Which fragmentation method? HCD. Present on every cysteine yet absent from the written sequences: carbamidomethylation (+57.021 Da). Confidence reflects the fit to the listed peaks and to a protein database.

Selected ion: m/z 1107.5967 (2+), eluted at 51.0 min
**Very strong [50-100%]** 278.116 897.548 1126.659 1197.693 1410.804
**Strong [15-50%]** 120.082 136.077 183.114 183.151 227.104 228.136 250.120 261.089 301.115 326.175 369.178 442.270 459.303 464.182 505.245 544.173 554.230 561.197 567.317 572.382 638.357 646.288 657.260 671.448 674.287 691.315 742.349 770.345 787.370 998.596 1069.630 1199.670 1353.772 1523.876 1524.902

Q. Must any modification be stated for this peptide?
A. No, nothing to report.

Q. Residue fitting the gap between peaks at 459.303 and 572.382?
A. Here the gap is 113.079, a match for leucine or isoleucine (L/I) with its residue mass of 113.084.

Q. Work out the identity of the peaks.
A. 459.303 [y4] | 572.382 [y5 +L] | 671.448 [y6 +V] | 897.548 [y8 +PE] | 998.596 [y9 +T] | 1069.630 [y10 +A] | 1126.659 [y11 +G] | 1197.693 [y12 +A] | 1353.772 [y14 +GV] | 1410.804 [y15 +G] | 1523.876 [y16 +L] | 301.115 [b3 +GEN] | 464.182 [b4 +Y] | 691.315 [b6 +NL] | 442.270 [y4-17] | 561.197 [b5-17] | 674.287 [b6-17] | 787.370 [b7-17] | 227.104 [int PE] | 228.136 [int NL] | 250.120 [int NY-28] | 278.116 [int NY] | 326.175 [int PEV] | 505.245 [int NYNL] | 567.317 [int PEVLQ] | 638.357 [int PEVLQA] | 136.077 [immonium Y]

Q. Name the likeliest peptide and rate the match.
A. {"GENYNLLGGVAGATPEVLQALK": 0.99}

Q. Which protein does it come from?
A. Arylsulfatase A (ARSA, P15289), residues 436 to 457.

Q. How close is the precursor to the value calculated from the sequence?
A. The error is +4.4 ppm relative to the theoretical m/z of 1107.5919.